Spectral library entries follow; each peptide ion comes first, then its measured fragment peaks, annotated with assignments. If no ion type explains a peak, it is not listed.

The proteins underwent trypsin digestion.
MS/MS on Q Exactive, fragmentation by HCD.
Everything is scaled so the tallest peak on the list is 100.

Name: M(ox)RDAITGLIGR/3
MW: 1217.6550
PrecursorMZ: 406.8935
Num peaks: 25
86.097 100 imm(L/I)
143.118 9 internal-GL-CO
158.092 4 y1-NH3
159.077 7 internal-TG
171.113 5 internal-GL
175.119 14 y1
215.114 7 y2-NH3
232.140 24 y2
272.160 6 internal-ITG
328.197 5 y3-NH3
345.224 46 y3
352.674 5 b6^2
355.172 4 b3-CH4SO
400.891 4 precursor-H2O^3
419.170 10 b3
426.209 8 b4-CH4SO
458.308 18 y4
462.213 11 a4
490.208 50 b4
515.330 57 y5
539.295 8 b5-CH4SO
575.298 13 a5
603.292 27 b5
616.377 40 y6
761.359 12 b7
Estimated probability: 99%

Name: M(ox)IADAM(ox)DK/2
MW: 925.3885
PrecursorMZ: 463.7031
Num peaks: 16
84.081 16 imm(K-NH3)
86.097 24 imm(L/I)
129.102 30 y1-H2O
130.087 8 y1-NH3
147.113 14 y1
233.131 100 a2
261.125 19 b2
262.138 14 y2
332.165 7 b3
409.177 6 y3
431.701 42 precursor-CH4SO^2
480.215 14 y4
531.243 7 y5-CH4SO
595.236 15 y5
602.277 31 y6-CH4SO
666.275 56 y6
Estimated probability: 99%

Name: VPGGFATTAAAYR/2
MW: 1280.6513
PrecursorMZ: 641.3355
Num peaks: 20
120.081 16 imm(F)
136.076 6 imm(Y)
155.081 11 internal-PG
169.133 16 a2
175.119 11 y1
197.129 11 b2
212.103 13 internal-PGG
359.171 16 internal-PGGF
409.220 4 y3
480.256 5 y4
551.294 9 y5
582.794 9 y12-H2O^2
591.798 100 y12^2
652.341 16 y6
753.388 34 y7
824.423 33 y8
971.495 9 y9
1028.514 13 y10
1085.538 42 y11
1182.592 8 y12
Estimated probability: 99%

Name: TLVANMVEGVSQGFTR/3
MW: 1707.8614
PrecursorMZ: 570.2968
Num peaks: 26
120.081 11 imm(F)
143.118 10 internal-VA-CO
171.113 18 internal-VA
175.119 21 y1
187.144 61 a2
197.128 12 b2-H2O
215.139 36 b2
216.098 10 internal-SQ
285.155 29 internal-VAN
314.207 10 b3
416.196 9 internal-VANM
423.232 8 y3
480.256 65 y4
499.291 12 b5
591.289 8 y5-NH3
608.314 30 y5
612.317 10 b6-H2O
613.303 15 b6-NH3
630.328 24 b6
678.321 9 y6-NH3
695.347 100 y6
794.414 10 y7
851.436 47 y8
962.468 8 y9-H2O
980.478 53 y9
1079.551 10 y10
Estimated probability: 99%

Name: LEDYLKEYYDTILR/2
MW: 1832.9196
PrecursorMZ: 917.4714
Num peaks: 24
136.076 75 imm(Y)
175.119 50 y1
215.139 28 a2
243.134 35 b2
251.103 15 internal-DY-CO
279.097 18 internal-DY
358.161 62 b3
392.183 16 internal-DYL
493.230 41 a4
502.336 43 y4
521.224 42 b4
600.816 21 y9^2
606.312 20 a5
634.310 17 b5
738.893 20 y11^2
780.427 31 y6
796.408 49 y12^2
891.450 22 b7
908.466 16 precursor-H2O^2
943.492 72 y7
1054.516 16 b8
1072.531 100 y8
1200.627 95 y9
1313.714 32 y10
Estimated probability: 99%